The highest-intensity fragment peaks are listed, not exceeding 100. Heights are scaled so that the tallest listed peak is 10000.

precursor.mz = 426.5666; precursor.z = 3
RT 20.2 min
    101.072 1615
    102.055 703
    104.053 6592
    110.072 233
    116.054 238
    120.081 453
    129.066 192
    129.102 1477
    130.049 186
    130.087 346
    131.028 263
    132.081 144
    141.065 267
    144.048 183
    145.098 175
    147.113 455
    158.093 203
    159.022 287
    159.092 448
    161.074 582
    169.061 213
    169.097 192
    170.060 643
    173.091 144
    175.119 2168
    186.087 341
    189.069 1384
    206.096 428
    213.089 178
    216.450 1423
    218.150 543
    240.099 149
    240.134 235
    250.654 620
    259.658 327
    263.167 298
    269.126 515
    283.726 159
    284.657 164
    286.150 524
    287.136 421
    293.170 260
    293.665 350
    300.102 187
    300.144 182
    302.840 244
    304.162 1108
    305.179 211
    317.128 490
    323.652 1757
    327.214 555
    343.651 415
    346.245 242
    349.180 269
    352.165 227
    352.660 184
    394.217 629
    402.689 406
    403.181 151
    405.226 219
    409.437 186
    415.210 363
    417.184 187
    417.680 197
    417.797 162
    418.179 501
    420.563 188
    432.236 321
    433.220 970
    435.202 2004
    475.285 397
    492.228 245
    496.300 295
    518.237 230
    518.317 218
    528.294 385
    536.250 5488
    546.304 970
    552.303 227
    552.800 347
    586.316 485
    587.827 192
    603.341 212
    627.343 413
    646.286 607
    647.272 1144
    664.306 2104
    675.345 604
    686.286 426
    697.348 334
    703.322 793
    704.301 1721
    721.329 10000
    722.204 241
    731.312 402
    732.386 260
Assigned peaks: 147.113 y1, 218.150 y2, 346.245 y3, 475.285 y4, 603.341 y5, 732.386 y6, 286.150 b2, 433.220 b3, 546.304 b4, 675.345 b5, 129.102 y1-H2O, 130.087 y1-NH3, 586.316 y5-NH3, 293.170 y5-H2O++, 293.665 y5-NH3++, 269.126 b2-NH3, 415.210 b3-H2O, 528.294 b4-H2O, 102.055 a1, 405.226 a3, 420.563 precursor-H2O+++, 101.072 immonium Q, 120.081 immonium F
Peptide call: ERFIEQEKAK (90%)
Formula: C56H92N16O18
Calculated monoisotopic mass: 1276.6776 Da
Precursor mass error: +0.3 ppm
Explained intensity: 18%
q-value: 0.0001
Further peaks fit a co-eluting peptide: MGQTMER/2 at m/z 426.69, with 175.119 y1, 189.069 b2, 304.162 y2, 317.128 b3, 435.202 y3, 536.250 y4, 664.306 y5, 721.329 y6

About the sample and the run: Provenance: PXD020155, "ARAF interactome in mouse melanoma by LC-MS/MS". Source organism: Mus musculus. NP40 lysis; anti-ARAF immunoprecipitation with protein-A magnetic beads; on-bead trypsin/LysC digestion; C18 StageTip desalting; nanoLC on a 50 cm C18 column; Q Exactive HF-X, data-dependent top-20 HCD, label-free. Experimental condition: strain: NRAS-mutated mouse melanoma cells; material: cultured melanoma cells; medium: HAM F-12 with 10% fetal bovine serum; extract: anti-ARAF immunoprecipitation, on-bead tryptic digest. The proteins had been digested by trypsin. Instrument and fragmentation method: Q Exactive HF-X, HCD.